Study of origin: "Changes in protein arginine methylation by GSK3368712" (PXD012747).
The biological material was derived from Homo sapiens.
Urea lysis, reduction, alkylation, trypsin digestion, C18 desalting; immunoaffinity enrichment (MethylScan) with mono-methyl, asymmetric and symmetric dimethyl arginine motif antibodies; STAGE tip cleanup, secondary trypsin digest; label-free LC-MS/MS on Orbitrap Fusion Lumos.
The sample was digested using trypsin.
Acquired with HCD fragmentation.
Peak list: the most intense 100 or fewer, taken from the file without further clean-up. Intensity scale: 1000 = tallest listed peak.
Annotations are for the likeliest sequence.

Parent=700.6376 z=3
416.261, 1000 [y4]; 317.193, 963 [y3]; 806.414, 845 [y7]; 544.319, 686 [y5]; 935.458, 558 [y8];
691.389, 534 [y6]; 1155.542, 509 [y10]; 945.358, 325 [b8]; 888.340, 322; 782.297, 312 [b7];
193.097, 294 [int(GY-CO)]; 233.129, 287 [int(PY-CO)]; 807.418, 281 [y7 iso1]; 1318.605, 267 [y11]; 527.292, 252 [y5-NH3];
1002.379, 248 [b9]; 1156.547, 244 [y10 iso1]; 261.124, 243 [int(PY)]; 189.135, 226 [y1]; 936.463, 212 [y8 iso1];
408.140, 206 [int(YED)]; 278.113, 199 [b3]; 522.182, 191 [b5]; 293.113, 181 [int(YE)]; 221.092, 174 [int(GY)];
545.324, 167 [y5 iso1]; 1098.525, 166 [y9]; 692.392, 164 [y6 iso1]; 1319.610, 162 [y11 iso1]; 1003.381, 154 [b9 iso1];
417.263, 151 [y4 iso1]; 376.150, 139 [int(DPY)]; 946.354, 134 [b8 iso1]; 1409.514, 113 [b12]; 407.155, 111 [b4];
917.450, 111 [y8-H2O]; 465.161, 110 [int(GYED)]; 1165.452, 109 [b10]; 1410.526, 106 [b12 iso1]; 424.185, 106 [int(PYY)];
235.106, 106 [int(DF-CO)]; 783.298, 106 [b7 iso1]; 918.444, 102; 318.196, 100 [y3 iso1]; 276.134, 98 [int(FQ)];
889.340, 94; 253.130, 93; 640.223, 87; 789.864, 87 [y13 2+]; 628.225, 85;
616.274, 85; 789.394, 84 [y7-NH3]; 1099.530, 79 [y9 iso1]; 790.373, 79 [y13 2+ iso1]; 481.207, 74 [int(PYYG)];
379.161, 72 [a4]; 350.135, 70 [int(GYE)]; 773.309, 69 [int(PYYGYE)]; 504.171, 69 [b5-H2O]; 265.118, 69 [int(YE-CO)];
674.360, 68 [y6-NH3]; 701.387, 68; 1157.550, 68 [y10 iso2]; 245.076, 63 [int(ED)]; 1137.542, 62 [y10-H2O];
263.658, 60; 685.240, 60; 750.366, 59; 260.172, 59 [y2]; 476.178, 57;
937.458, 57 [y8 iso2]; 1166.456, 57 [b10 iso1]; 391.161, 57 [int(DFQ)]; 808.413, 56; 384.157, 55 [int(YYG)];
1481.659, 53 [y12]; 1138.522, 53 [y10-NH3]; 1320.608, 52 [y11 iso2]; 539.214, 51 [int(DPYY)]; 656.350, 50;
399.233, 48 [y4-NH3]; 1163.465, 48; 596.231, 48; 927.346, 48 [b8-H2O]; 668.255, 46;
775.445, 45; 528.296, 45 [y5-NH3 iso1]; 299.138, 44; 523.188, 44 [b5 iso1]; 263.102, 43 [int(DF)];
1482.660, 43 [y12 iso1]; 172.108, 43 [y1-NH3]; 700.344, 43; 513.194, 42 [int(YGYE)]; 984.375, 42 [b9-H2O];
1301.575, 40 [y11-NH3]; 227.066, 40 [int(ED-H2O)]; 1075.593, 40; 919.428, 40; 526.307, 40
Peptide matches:
#1 GGYEDPYYGYEDFQVGAR[+14.0157] (99%)
Mods: methylation on R18
Mass error: +0.1 ppm
Matched intensity: 89%
Backbone bonds with an ion: 15 of 17
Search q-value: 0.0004
Organism: Homo sapiens